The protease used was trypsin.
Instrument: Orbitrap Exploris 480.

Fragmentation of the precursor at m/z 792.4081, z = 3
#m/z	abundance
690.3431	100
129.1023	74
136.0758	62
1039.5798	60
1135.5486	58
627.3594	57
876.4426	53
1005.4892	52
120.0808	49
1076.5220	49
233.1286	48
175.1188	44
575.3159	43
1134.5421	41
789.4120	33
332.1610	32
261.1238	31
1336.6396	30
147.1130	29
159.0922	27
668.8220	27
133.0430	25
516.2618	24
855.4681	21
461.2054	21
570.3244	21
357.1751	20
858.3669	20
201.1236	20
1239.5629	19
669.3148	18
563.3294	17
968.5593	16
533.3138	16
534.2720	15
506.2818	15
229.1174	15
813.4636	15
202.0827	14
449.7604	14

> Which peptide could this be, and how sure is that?
VEQLKQELAPYAESVDSEALR
How sure: 0.99

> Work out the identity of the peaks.
y6 (690.34), imm(Y) (136.08), b9 (1039.58), y8 (876.44), y9 (1005.49), y10 (1076.52), internal PY-CO (233.13), y1 (175.12), y5 (575.32), y7 (789.41), internal APY (332.16), internal PY (261.12), y12 (1336.64), y12++ (668.82), b7 (855.47), internal PYAE (461.21), b3 (357.18), a2 (201.12), b2 (229.12)

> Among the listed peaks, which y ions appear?
y1, y5, y6, y7, y8, y9, y10 and y12.

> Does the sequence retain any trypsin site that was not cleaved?
1 left uncut: after K5.